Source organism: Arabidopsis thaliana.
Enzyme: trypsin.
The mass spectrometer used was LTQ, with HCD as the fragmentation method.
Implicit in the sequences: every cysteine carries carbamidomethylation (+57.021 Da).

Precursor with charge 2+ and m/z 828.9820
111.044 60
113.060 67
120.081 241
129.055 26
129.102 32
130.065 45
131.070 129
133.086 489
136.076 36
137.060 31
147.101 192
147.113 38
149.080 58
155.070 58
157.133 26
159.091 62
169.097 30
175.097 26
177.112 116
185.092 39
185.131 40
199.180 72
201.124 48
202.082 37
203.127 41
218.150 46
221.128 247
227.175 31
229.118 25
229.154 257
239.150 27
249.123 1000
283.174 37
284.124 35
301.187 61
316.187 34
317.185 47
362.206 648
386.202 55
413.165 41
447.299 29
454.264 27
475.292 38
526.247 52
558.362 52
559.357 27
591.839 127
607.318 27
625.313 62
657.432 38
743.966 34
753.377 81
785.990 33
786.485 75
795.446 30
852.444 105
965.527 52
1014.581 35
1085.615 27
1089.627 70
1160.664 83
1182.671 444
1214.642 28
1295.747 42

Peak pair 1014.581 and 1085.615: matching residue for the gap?
The step is 71.034; alanine (A) has residue mass 71.037 and matches it.

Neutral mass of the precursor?
Multiplying (m/z − 1.00728) by 2 gives a neutral mass of 1655.949 Da.

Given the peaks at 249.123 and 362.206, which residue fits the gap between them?
That is a gap of 113.083, so it matches leucine or isoleucine (L/I) (residue mass 113.084).

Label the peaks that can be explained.
147.113 = y1+ | 218.150 = y2+ | 558.362 = y5+ | 657.432 = y6+ | 1014.581 = y9+ | 1085.615 = y10+ | 1182.671 = y11+ | 591.839 = y11++ | 1295.747 = y12+ | 249.123 = b2+ | 362.206 = b3+ | 475.292 = b4+ | 129.102 = y1-H2O+ | 201.124 = y2-NH3+ | 221.128 = a2+ | 447.299 = a4+ | 169.097 = internal PA | 199.180 = internal II-CO | 227.175 = internal II | 284.124 = internal PAD | 413.165 = internal PADE | 526.247 = internal PADEL | 120.081 = F immonium

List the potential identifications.
TFIIPADELVQVIAK (0.99)